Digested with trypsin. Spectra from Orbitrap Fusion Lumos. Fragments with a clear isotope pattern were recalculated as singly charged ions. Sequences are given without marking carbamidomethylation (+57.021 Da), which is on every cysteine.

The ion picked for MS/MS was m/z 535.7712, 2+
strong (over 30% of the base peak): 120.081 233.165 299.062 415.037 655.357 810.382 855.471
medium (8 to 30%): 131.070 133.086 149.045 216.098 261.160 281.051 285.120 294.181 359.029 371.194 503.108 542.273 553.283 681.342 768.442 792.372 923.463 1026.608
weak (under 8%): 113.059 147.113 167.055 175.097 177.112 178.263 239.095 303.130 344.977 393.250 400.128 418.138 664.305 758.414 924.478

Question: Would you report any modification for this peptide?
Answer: No, there is none to report.

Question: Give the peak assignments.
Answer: y1 = 147.113, y2 = 294.181, y3 = 393.250, y4 = 553.283, y5 = 681.342, y6 = 810.382, y7 = 923.463, b2 = 261.160, y6-H2O = 792.372, a2 = 233.165, int(LEQ) = 371.194, int(EQC-H2O) = 400.128, int(EQC) = 418.138, imm(F) = 120.081

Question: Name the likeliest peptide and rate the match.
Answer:
#1 FLEQCVFK (99%)

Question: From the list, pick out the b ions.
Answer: b2.